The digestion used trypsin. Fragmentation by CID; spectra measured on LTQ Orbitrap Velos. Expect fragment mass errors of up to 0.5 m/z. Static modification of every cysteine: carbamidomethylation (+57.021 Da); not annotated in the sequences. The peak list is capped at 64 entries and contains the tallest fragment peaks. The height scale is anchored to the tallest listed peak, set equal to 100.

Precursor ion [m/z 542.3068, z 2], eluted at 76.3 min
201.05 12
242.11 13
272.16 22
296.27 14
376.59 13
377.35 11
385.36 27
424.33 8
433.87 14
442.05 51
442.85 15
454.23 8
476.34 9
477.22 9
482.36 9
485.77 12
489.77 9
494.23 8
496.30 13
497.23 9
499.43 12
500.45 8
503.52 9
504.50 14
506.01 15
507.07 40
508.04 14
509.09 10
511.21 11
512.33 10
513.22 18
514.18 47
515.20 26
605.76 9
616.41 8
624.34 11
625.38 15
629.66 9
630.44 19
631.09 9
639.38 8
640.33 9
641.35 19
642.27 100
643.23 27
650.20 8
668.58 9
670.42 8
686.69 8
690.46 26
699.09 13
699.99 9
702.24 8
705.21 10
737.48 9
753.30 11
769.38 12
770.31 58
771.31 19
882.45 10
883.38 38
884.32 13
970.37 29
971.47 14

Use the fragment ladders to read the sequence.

For precursor m/z 542.3068 and charge 2+: neutral mass 1082.599 Da.

Beginning at water plus a proton (19.018), read the y ions from the C-terminus:
y2 272.16: +253.14 = a gap that fits P + R (order open)
y4 514.18: +242.02 = a gap that fits E + L/I, or K/Q + N (order open)
y5 642.27: +128.09 = K/Q
y6 770.31: +128.04 = K/Q
y7 883.38: +113.07 = L/I
y8 970.37: +86.99 = S
Subtracting the last y ion from MH+: 113.24 = L/I

b ladder (N-terminus first), start = proton (1.007):
b2 201.05: +200.04 = a gap that fits A + E, or L/I + S, or T + V (order open)
b(n) 699.09: +498.04 = an unresolved gap
(MH+ - H2O) less the final b ion: 366.51 = an unresolved gap

The complement of y 514.18 lies 128.66 from b 699.09: E
The complement of y 272.16 lies 113.36 from b 699.09: L/I

Result: LSL(K/Q)(K/Q)EL[gap 253.14], incomplete where a mass is shown. Mass does not tell L from I, so L stands for either.

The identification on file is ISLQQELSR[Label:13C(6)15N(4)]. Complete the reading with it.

The gap of 253.14 is SR[Label:13C(6)15N(4)], calculated 253.141.
Whole peptide: calculated 1082.596 Da, measured 1082.599.

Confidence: 99%
Assignments: y2 (272.16), y4 (514.18), y5 (642.27), y6 (770.31), y7 (883.38), y8 (970.37), y8 2+ (485.77), b2 (201.05), b6 (699.09), y6-NH3 (753.30), b4-H2O (424.33), b8-NH3 (882.45), b4 or y7 2+ (442.05), y5 iso1 (643.23), y6 iso1 (771.31), y7 iso1 (884.32), y8 iso1 (971.47)